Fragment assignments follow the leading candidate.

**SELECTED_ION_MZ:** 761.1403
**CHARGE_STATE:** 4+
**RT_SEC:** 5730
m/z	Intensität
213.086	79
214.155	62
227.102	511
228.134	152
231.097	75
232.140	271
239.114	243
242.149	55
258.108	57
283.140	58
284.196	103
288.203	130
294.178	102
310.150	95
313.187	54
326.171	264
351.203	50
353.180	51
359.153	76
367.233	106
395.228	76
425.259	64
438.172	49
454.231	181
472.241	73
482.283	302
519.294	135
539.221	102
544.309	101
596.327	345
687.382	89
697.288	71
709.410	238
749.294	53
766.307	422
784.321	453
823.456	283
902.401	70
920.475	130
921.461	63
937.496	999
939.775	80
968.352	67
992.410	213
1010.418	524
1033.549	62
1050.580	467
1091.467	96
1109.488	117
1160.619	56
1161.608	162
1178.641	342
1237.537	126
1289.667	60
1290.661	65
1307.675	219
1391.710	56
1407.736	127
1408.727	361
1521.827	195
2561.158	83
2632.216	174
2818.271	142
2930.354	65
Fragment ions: internal TE-18 at 213.086; internal QI-28 at 214.155; internal PE at 227.102; internal VQ at 228.134; internal TE at 231.097; b2 at 239.114; internal QI at 242.149; internal EQ at 258.108; internal IAV at 284.196; y2 at 288.203; b3 at 310.150; internal QIA at 313.187; internal PEV at 326.171; internal TEQ at 359.153; y3 at 425.259; internal HAND at 438.172; internal PEVQ at 454.231; internal LTEQ at 472.241; y4 at 482.283; b5 at 539.221; y5 at 596.327; b7 at 697.288; y6 at 709.410; b8-18 at 766.307; b8 at 784.321; y7 at 823.456; y8-17 at 920.475; y8 at 937.496; b10-18 at 992.410; b10 at 1010.418; y9-17 at 1033.549; y9 at 1050.580; b11-18 at 1091.467; b11 at 1109.488; y10-17 at 1161.608; y10 at 1178.641; b12 at 1237.537; y11-18 at 1289.667; y11-17 at 1290.661; y11 at 1307.675; y12-17 at 1391.710; y12 at 1408.727
Top hit: THANDTGSPEVQIAVLTEQINNLNGHLR, 0.99
PTMs: none; Precursor mass error: -0.2 ppm; Intensity explained: 79%; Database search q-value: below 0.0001; From protein: Small ribosomal subunit protein uS15 (rpsO, A0A0B6ATB6); Organism: Priestia megaterium; Order not fixed by the main ion series: T1-H2, N4-D5, T6-G7, P9-E10, I13-L16, L27-R28

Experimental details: Sample origin: Priestia megaterium NBRC 15308 = ATCC 14581. Conditions of this sample: strain: NBRC 15308 (ATCC 14581). Cleavage enzyme: trypsin. Which instrument? Q Exactive.